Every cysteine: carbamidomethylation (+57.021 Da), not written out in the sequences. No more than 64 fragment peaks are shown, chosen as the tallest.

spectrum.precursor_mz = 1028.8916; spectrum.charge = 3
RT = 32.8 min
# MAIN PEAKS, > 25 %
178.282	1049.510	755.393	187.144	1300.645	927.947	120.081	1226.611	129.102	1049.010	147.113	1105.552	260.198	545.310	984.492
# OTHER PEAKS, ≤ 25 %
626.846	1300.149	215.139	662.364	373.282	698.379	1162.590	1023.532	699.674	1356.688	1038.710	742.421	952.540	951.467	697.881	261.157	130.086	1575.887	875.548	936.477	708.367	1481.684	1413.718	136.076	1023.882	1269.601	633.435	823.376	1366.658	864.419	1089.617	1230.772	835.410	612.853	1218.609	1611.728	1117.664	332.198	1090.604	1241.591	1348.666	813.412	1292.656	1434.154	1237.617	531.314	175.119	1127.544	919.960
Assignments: y1 +K (147.11); y2 +L (260.20); y3 +L (373.28); y3^2 (187.14); y5 +FL (633.44); y7 +LE (875.55); y10 +LEI (1230.77); y13 +CGQ (1575.89); b2 +TL (215.14); b7 (742.42); b10 +PLH (1089.62); b10^2 (545.31); b11^2 +Y (626.85); b12^2 +A (662.36); b13^2 +A (697.88); b14^2 +D (755.39); b15^2 +C (835.41); b17^2 +GQ (927.95); b18^2 +L (984.49); b19^2 +E (1049.01); b20^2 +I (1105.55); b22^2 +LE (1226.61); b23^2 +F (1300.15); b24^2 +L (1356.69); y1-H2O (129.10); y1-NH3 (130.09); int. FL (261.16); F immonium (120.08); Y immonium (136.08); b13^2 13C (698.38); b19^2 13C (1049.51); b23^2 13C (1300.65)
Putative peptide: TLEGGRKPLHYAADCGQLEILEFLLLK
Estimated confidence: almost certain, 99%
Modifications: only the fixed ones
Elemental formula: C140H226N36O40S
Monoisotopic mass: 3083.6478 Da
Mass error: +1.7 ppm
Matched intensity: 64%
Cleavages seen: 17 of 26
Protein's organism: Mus musculus
Order not fixed by the main ion series: T1-L2, E3-K7, P8-H10, G16-Q17, L21-E22

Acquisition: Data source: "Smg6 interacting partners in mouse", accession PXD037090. This sample is of Mus musculus origin. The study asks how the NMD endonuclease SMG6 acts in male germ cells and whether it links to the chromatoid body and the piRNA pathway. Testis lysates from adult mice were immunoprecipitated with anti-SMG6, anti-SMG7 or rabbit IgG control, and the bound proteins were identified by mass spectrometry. Recorded for this sample: material: chromatoid body from testis; genotype: Smg6 germ-cell conditional knockout (Ngn3-Cre); extract: DDX4 immunoprecipitation (chromatoid body isolation). Cleavage enzyme: trypsin. The measurements used LTQ Orbitrap Elite as the mass spectrometer and HCD for fragmentation.